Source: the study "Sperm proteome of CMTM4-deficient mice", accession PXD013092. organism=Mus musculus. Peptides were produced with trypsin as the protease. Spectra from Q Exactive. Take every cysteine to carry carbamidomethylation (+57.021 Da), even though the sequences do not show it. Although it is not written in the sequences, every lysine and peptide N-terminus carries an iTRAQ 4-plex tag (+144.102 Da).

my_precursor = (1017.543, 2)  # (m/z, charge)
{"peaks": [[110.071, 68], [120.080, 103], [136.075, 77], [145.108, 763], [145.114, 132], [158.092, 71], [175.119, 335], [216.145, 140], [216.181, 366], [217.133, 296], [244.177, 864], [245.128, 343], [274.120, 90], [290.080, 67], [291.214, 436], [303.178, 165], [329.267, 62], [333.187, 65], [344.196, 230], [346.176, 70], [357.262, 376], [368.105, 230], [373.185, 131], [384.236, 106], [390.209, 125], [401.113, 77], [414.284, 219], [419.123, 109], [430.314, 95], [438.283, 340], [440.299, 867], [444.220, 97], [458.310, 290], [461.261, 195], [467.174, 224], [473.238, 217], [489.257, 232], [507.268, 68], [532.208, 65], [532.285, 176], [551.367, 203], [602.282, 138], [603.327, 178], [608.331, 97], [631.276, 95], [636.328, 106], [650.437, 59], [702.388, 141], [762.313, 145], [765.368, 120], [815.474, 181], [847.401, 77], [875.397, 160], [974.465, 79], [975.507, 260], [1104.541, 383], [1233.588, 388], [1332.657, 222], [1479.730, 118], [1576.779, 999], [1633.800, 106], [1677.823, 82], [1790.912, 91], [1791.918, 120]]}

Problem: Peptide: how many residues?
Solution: The peptide is 18 residues long.

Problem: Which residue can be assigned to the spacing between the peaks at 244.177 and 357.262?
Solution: A gap of 113.085 fits leucine or isoleucine (L/I), residue mass 113.084.

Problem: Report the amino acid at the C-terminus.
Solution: Arginine, R.

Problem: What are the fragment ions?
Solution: [(175.12, "y1"), (333.19, "y3"), (390.21, "y4"), (532.29, "y6"), (603.33, "y7"), (702.39, "y8"), (815.47, "y9"), (975.51, "y10"), (1104.54, "y11"), (1233.59, "y12"), (1332.66, "y13"), (1479.73, "y14"), (1576.78, "y15"), (1677.82, "y16"), (1790.91, "y17"), (244.18, "b1"), (357.26, "b2"), (458.31, "b3"), (158.09, "y1-NH3"), (373.19, "y4-NH3"), (444.22, "y5-NH3"), (440.30, "b3-H2O"), (216.18, "a1"), (329.27, "a2"), (430.31, "a3"), (217.13, "int. PF-CO"), (245.13, "int. PF"), (274.12, "int. CL"), (290.08, "int. EC"), (344.20, "int. PFV"), (346.18, "int. TPF"), (401.11, "int. EEC-H2O"), (419.12, "int. EEC"), (473.24, "int. PFVE"), (532.21, "int. EECL"), (602.28, "int. PFVEE"), (762.31, "int. PFVEEC"), (120.08, "F immonium"), (145.11, "tag ion"), (1791.92, "y17 isotope")]

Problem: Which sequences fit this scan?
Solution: VLTPFVEECLVAAAGGTR (99%)

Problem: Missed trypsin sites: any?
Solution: No.

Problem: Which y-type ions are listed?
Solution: y1, y3, y4, y6, y7, y8, y9, y10, y11, y12, y13, y14, y15, y16 and y17.

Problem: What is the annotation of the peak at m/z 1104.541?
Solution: The identity of the m/z 1104.541 peak is y11: the last 11 residues (ECLVAAAGGTR), charge 1+.

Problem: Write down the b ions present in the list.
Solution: b1, b2 and b3.